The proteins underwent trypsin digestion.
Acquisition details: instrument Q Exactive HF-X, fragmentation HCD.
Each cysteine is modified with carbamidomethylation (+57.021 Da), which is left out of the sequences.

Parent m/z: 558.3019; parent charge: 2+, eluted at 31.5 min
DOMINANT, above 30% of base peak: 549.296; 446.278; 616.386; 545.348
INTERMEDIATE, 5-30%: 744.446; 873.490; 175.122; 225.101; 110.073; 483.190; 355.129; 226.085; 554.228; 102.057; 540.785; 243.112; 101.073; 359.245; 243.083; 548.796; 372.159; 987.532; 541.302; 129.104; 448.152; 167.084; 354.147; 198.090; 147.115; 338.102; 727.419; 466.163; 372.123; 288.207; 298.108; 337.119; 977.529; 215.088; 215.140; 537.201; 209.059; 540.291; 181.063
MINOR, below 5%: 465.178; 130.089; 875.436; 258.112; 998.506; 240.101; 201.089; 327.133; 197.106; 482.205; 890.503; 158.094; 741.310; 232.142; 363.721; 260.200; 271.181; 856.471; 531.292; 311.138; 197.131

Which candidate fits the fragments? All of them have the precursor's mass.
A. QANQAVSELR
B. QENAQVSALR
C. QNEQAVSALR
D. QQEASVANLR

Answer: C
Per candidate, the matched b and y ions number 3 for A, 9 for B, 11 for C and 3 for D.

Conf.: confident
Explained peaks:
- 175.122: y1
- 288.207: y2
- 359.245: y3
- 446.278: y4
- 545.348: y5
- 616.386: y6
- 744.446: y7
- 873.490: y8
- 987.532: y9
- 243.112: b2
- 372.159: b3
- 158.094: y1-NH3
- 271.181: y2-NH3
- 727.419: y7-NH3
- 363.721: y7-H2O²⁺
- 856.471: y8-NH3
- 225.101: b2-H2O
- 226.085: b2-NH3
- 354.147: b3-H2O
- 355.129: b3-NH3
- 482.205: b4-H2O
- 483.190: b4-NH3
- 554.228: b5-NH3
- 101.073: a1
- 549.296: parent-H2O²⁺
- 240.101: internal EQ-H2O
- 258.112: internal EQ
- 102.057: imm(E)